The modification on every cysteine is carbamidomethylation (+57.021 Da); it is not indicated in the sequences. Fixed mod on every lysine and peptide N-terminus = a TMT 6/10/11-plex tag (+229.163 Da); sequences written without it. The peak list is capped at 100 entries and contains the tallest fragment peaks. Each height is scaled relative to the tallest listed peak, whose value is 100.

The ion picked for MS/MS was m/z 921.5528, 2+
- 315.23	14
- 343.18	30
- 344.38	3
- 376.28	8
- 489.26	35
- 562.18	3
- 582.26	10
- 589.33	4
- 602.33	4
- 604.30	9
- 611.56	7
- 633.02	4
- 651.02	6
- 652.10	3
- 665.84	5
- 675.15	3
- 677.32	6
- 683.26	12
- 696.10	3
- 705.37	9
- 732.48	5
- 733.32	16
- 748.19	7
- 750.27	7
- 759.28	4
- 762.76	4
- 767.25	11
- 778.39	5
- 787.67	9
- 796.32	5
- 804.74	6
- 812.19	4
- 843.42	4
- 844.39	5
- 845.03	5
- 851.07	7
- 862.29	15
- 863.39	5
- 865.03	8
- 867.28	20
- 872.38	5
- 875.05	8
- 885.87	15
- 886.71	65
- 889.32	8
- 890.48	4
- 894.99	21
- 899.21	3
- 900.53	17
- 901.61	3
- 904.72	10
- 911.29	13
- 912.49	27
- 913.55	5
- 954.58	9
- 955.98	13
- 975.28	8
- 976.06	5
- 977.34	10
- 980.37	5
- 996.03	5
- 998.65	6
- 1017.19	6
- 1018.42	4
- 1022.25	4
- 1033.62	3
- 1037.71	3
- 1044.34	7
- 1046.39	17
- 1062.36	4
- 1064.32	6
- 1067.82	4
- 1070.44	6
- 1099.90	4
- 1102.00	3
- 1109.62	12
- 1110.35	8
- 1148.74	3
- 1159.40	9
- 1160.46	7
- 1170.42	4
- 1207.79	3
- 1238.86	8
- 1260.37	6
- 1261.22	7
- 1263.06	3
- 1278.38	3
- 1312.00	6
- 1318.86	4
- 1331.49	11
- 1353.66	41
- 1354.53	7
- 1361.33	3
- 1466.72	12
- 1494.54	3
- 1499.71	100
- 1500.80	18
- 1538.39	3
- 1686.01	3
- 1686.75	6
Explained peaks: y1+ 376.28; y2+ 489.26; y3+ 604.30; y4+ 733.32; y5+ 862.29; y7+ 1046.39; y12+ 1499.71; y12++ 750.27; b1+ 343.18; b4+ 582.26; b5+ 683.26; b6+ 796.32; b9+ 1109.62; b11+ 1353.66; b12+ 1466.72; y5-H2O+ 844.39; b6-H2O+ 778.39; a1+ 315.23; parent-H2O++ 912.49; y5+ isotope 863.39; b11+ isotope 1354.53; y12+ isotope 1500.80
Best hit: LPAATLALEEDLK (99%)
Modifications: only the fixed ones | Elemental formula: C78[13C]8H146N16[15N]2O25 | Error: -0.3 ppm | Bond coverage: 9 of 12 | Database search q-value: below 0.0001 | From protein: Neurofibromin (Nf1, Q04690) | Residues: 1728-1740

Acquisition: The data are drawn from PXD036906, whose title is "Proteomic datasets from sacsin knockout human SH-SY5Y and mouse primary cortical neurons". The sample material stems from Mus musculus. The enzyme used for digestion was trypsin. The fragmentation method was CID. Low-resolution MS/MS; allow 0.5 m/z on fragment masses.